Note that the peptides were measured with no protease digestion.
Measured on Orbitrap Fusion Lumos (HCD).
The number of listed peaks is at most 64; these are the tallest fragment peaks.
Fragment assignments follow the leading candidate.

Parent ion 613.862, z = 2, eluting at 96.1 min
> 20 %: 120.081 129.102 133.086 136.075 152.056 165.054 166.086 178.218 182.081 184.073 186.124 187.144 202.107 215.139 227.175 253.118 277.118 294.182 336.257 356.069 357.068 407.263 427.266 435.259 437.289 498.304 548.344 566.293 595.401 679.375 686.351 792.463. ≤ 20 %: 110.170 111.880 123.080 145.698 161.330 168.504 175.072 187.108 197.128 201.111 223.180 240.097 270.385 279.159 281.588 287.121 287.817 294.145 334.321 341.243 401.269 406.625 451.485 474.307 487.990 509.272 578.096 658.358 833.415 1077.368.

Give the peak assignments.
mz,ion
182.081,y1
253.118,y2
509.272,y5
566.293,y6
679.375,y7
792.463,y8
435.259,b4
548.344,b5
294.182,a3
407.263,a4
136.075,Imm-Y

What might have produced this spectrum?
[-17.0265]-QPLLIIGKGAAY
Certainty: 0.99

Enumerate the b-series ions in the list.
b4 and b5.

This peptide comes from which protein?
2-hydroxyacyl-CoA lyase 1 (HACL1, Q9UJ83), residues 215 to 226.

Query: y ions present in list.
y1, y2, y5, y6, y7 and y8.